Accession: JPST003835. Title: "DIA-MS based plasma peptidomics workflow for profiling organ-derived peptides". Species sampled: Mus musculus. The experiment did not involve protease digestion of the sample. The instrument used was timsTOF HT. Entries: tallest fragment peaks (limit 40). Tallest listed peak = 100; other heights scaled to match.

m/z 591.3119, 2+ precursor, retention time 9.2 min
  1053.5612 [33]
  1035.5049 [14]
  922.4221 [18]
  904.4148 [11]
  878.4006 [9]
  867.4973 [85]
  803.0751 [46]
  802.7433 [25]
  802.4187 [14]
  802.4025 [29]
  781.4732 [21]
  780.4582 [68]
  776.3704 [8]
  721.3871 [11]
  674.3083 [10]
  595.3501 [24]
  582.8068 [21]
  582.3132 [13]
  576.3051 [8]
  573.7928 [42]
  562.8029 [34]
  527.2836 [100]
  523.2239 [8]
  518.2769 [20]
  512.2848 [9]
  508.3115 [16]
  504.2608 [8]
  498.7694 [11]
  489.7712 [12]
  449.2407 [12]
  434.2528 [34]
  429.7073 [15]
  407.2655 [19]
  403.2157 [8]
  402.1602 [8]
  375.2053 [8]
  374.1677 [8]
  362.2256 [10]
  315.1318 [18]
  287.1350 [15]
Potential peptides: {"GAGESGKSTFLK": 0.99}
PTMs: none
Elemental formula: C51H84N14O18
Precursor mass error: +0.4 ppm
Share of listed intensity explained: 70%
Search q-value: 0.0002
Measured neutral mass: 1180.609 Da
Order not shown by the fragments: none
Fragment annotation:
| m/z | ion |
|---|---|
| 287.1350 | a4+ |
| 315.1318 | b4+ |
| 362.2256 | y6++ |
| 374.1677 | a5+ |
| 402.1602 | b5+ |
| 407.2655 | y3+ |
| 434.2528 | y8++ |
| 449.2407 | internal STFL |
| 489.7712 | y9-H2O++ |
| 498.7694 | y9++ |
| 508.3115 | y4+ |
| 518.2769 | y10-H2O++ |
| 527.2836 | y10++ |
| 562.8029 | y11++ |
| 582.3132 | precursor-H2O++ |
| 582.8068 | precursor-NH3++ |
| 595.3501 | y5+ |
| 674.3083 | b8+ |
| 780.4582 | y7+ |
| 867.4973 | y8+ |
| 904.4148 | b10-H2O+ |
| 922.4221 | b10+ |
| 1035.5049 | b11+ |
| 1053.5612 | y10+ |